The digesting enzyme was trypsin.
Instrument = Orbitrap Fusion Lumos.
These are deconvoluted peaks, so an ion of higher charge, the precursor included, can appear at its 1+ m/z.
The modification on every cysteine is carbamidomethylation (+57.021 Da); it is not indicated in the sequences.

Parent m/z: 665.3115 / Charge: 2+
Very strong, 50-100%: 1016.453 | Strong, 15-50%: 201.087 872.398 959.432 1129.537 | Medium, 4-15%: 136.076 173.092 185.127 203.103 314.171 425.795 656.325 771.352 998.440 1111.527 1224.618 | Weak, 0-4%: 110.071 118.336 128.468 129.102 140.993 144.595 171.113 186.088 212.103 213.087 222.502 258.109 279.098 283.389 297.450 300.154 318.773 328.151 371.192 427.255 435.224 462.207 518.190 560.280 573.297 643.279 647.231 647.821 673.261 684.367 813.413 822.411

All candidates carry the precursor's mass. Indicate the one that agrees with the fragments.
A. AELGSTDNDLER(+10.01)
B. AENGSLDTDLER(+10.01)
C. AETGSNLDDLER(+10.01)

Result: A, AELGSTDNDLER(+10.01).

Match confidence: 99%
Annotation:
171.113,int(LG)
173.092,a2
185.127,y1
201.087,b2
300.154,int(ELG)
314.171,b3
371.192,b4
427.255,y3
656.325,y5
771.352,y6
872.398,y7
959.432,y8
998.440,b10-H2O
1016.453,b10
1111.527,y10-H2O
1129.537,y10